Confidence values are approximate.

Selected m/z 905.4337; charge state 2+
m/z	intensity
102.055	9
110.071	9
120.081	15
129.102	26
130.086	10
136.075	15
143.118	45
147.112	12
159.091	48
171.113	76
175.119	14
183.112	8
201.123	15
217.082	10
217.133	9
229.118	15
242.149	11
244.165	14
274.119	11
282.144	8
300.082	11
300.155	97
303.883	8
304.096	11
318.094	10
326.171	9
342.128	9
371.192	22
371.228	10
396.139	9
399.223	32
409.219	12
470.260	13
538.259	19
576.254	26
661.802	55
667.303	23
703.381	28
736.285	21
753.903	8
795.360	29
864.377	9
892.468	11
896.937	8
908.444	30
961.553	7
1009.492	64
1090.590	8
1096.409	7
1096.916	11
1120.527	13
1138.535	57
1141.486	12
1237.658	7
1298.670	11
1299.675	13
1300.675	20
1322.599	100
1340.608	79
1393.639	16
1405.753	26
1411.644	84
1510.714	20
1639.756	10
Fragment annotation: 102.055: E immonium | 120.081: F immonium | 143.118: a2 | 159.091: W immonium | 171.113: b2 | 175.119: y1 | 201.123: int(VE-CO) | 229.118: int(VE) | 242.149: int(LQ) | 274.119: int(AW[Oxidation]) | 282.144: b3-H2O | 300.155: b3 | 371.192: int(LQE) | 371.228: a4 | 399.223: b4 | 409.219: y3 | 470.260: b5 | 538.259: y4 | 661.802: y10-H2O++ | 667.303: y5 | 795.360: y6 | 908.444: y7 | 1009.492: y8 | 1120.527: y9-H2O | 1138.535: y9 | 1322.599: y10-H2O | 1340.608: y10 | 1393.639: y11-H2O | 1411.644: y11 | 1510.714: y12 | 1639.756: y13
Top candidate: AVEVAW[Oxidation]ETLQEEFSR [probable, 90%]
Modified residues: oxidation on W6
Molecular formula: C80H120N20O28
Calculated mass: 1808.8581 Da
Mass error: -2.9 ppm
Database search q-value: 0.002
Species: Homo sapiens
Precursor neutral mass: 1808.853 Da

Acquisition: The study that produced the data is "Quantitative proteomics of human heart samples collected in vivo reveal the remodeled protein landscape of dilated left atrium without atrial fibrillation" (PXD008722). Source species: Homo sapiens. Sample conditions: material: right atrium biopsy; clinical group: mitral valve regurgitation; fraction: 8. Proteins were cut into peptides with trypsin. Setup: Q Exactive, HCD.